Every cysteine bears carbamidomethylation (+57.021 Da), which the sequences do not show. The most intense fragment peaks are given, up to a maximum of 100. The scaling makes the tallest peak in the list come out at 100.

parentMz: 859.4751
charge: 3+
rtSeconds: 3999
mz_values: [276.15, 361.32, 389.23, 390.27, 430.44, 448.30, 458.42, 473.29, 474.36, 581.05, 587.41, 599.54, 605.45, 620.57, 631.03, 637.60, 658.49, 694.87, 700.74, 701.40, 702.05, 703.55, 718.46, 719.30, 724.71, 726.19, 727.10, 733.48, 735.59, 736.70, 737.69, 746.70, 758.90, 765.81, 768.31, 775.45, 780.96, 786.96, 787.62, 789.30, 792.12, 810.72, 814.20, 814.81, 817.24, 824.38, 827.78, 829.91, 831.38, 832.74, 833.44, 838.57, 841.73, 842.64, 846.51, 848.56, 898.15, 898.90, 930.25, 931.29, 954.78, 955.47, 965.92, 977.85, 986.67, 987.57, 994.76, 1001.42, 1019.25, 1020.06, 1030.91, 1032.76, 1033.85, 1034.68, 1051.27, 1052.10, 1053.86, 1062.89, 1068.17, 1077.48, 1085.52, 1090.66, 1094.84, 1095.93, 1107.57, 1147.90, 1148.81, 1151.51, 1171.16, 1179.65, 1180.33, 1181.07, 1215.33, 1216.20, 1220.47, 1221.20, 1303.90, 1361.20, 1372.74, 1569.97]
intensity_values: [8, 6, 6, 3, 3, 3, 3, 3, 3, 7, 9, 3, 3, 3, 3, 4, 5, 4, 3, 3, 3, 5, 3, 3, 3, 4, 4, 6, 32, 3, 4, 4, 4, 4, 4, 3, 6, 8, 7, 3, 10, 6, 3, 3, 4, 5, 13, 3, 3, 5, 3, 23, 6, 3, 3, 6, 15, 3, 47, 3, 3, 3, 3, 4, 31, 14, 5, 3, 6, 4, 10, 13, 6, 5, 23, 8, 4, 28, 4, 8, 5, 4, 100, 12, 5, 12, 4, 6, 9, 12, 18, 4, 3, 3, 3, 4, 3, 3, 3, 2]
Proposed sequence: FAGLSEIM[+15.9949]EIPVLKGEIIM[+15.9949]PTKK
Estimated confidence: confident, 99%
Modifications: oxidation on M8 and oxidation on M19
Theoretical neutral mass: 2575.4005 Da
Precursor error: +1.1 ppm
Matched intensity: 44%
Cleavages seen: 15 of 22
Taxon: Arabidopsis thaliana
Observed mass: 2575.403 Da
Interpreted peaks: 276.15 -> b3, 389.23 -> b4, 473.29 -> y4, 587.41 -> b6-H2O, 637.60 -> y11^2, 718.46 -> b7, 733.48 -> y6, 735.59 -> y13^2, 786.96 -> y21^3, 792.12 -> y14^2, 846.51 -> y7, 930.25 -> y16^2, 986.67 -> y17^2, 1032.76 -> y9, 1033.85 -> y9 13C, 1051.27 -> y18^2, 1094.84 -> y19^2, 1107.57 -> b10, 1179.65 -> y21^2, 1215.33 -> y22^2, 1372.74 -> y12

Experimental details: Source species: Arabidopsis thaliana. Experimental condition: material: plasma membrane fraction, GFP-trap co-immunoprecipitate. The sample was digested using trypsin. MS/MS on LTQ Orbitrap Elite, fragmentation by CID. Fragment tolerance: 0.5 m/z.